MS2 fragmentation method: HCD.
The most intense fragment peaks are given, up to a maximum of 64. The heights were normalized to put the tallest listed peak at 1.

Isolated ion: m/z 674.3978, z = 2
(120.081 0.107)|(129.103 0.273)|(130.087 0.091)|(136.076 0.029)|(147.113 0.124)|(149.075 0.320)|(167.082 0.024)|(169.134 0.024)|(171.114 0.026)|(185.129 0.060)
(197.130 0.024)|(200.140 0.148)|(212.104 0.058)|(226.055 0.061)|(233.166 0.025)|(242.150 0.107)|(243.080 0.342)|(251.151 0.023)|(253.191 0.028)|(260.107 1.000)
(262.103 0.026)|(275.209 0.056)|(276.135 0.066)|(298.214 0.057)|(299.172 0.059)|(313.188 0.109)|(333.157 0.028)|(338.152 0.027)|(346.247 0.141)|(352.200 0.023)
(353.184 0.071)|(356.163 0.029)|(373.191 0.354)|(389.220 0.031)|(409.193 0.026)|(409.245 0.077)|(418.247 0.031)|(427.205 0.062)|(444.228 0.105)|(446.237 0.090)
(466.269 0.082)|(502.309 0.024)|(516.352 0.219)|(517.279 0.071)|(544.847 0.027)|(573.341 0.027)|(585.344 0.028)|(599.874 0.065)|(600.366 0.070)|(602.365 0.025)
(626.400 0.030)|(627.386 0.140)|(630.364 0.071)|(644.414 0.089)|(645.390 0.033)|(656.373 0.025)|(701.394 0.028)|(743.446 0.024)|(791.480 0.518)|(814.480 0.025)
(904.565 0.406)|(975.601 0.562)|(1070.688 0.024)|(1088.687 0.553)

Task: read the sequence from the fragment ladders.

For precursor m/z 674.3978 and charge 2+: neutral mass 1346.781 Da.

Series: y; read from: C-terminus; start: water plus a proton (19.018):
y1 147.113: +128.095 = K
y2 275.209: +128.096 = K
y3 346.247: +71.038 = A
y5 516.352: +170.105 = perhaps A + V, or G + L/I (order unknown)
y6 644.414: +128.062 = Q
y7 791.480: +147.066 = F
y8 904.565: +113.085 = L/I
y9 975.601: +71.036 = A
y10 1088.687: +113.086 = L/I
End of the y ladder to MH+: 259.10 = perhaps C(+57.02) + V, or M + Q (order unknown)

Here is the b series, read from the N-terminus and starting from a proton (1.007):
b2 260.107: +259.100 = perhaps C(+57.02) + V, or M + Q (order unknown)
b3 373.191: +113.084 = L/I
b4 444.228: +71.037 = A

Reading, N- to C-terminus: {259.100}LALFQ{170.105}AKK (unresolved stretches are given as masses). Mass does not tell L from I, so L stands for either.

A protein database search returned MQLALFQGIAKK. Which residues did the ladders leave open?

259.100 Da is MQ, whose residues add up to 259.099.
170.105 Da is GI, whose residues add up to 170.106.
Whole peptide: calculated 1346.774 Da, measured 1346.781.

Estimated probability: 99%
Peak assignments:
- immonium F, 120.081
- y1-H2O, 129.103
- y1-NH3, 130.087
- y1, 147.113
- GI internal, 171.114
- LA internal, 185.129
- AK internal, 200.140
- QL internal, 242.150
- b2-NH3, 243.080
- b2, 260.107
- y2, 275.209
- FQ internal, 276.135
- LAL internal, 298.214
- QGI internal, 299.172
- QLA internal, 313.188
- FQG internal, 333.157
- y3, 346.247
- b3-NH3, 356.163
- b3, 373.191
- LFQ internal, 389.220
- b4-NH3, 427.205
- b4, 444.228
- y5, 516.352
- y10(2+), 544.847
- y11-NH3(2+), 600.366
- y6-NH3, 627.386
- y6, 644.414
- y7, 791.480
- y8, 904.565
- y9, 975.601
- y10, 1088.687